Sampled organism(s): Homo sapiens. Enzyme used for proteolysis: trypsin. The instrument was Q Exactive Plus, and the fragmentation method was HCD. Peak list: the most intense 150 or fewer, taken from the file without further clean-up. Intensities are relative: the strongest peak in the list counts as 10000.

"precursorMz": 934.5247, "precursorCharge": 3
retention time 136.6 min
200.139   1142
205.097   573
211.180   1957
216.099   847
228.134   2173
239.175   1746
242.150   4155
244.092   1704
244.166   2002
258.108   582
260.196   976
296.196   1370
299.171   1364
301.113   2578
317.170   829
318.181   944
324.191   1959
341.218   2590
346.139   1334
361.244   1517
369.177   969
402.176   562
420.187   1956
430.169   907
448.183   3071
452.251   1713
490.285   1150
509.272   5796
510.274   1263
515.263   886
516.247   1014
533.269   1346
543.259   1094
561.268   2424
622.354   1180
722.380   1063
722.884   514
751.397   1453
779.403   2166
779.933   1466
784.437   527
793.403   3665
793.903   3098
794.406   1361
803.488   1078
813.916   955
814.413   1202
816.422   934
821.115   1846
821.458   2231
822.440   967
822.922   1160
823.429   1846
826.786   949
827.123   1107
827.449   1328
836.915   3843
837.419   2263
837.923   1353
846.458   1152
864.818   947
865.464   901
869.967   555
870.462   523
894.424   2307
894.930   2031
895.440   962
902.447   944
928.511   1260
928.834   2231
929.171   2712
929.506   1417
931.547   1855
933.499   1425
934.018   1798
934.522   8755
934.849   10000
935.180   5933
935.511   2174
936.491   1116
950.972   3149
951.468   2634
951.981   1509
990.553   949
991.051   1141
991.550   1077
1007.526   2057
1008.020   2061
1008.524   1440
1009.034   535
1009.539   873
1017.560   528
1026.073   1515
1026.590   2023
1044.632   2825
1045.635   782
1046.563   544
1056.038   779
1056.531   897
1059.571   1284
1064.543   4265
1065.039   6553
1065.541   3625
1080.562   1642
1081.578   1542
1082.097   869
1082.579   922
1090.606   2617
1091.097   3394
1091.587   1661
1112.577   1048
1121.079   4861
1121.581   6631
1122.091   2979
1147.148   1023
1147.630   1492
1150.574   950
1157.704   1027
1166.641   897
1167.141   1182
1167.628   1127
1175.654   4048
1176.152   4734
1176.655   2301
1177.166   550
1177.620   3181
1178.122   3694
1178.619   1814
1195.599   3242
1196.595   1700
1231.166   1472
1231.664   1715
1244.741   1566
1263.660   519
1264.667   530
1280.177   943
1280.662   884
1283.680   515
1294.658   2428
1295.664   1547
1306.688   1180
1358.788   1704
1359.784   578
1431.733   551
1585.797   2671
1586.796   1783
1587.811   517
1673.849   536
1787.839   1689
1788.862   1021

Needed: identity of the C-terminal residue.
The residue is lysine (K).

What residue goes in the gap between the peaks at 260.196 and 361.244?
With a residue mass of 101.048, threonine (T) matches the gap of 101.048.

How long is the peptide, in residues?
Its length is 25 residues.

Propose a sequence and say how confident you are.
[-17.0265]-QVIQGLEALKNEHNSILQSLLETLK (prob. 99%)

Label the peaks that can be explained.
260.196 = y2, 296.196 = a3, 299.171 = internal-IQG, 324.191 = b3, 341.218 = internal-VIQ, 361.244 = y3, 452.251 = b4, 490.285 = y4, 509.272 = b5, 510.274 = b5 isotope, 622.354 = b6, 722.380 = b13++, 722.884 = b13++ isotope, 751.397 = b7, 779.403 = b14++, 803.488 = y7, 813.916 = b15-H2O++, 814.413 = b15-NH3++, 822.440 = b8, 822.922 = b15++, 823.429 = b15++ isotope, 826.786 = y22+++, 827.123 = y22+++ isotope, 869.967 = y15++, 870.462 = y15++ isotope, 928.511 = precursor-H2O+++, 928.834 = precursor-NH3+++, 929.171 = precursor-NH3+++ isotope, 929.506 = precursor-NH3+++ 2nd isotope, 931.547 = y8, 934.522 = precursor+++, 934.849 = precursor+++ isotope, 935.180 = precursor+++ 2nd isotope, 935.511 = precursor+++ 3rd isotope, 990.553 = y17++, 991.051 = y17++ isotope, 991.550 = y17++ 2nd isotope, 1017.560 = y18-NH3++, 1026.073 = y18++, 1044.632 = y9, 1045.635 = y9 isotope, 1082.097 = y19-NH3++, 1090.606 = y19++, 1147.148 = y20++, 1147.630 = b21-H2O++, 1157.704 = y10, 1166.641 = y21-H2O++, 1167.141 = y21-H2O++ isotope, 1175.654 = y21++, 1176.152 = y21++ isotope, 1176.655 = y21++ 2nd isotope, 1177.166 = y21++ 3rd isotope, 1231.166 = y22-NH3++, 1231.664 = y22-NH3++ isotope, 1244.741 = y11, 1306.688 = b12, 1358.788 = y12, 1359.784 = y12 isotope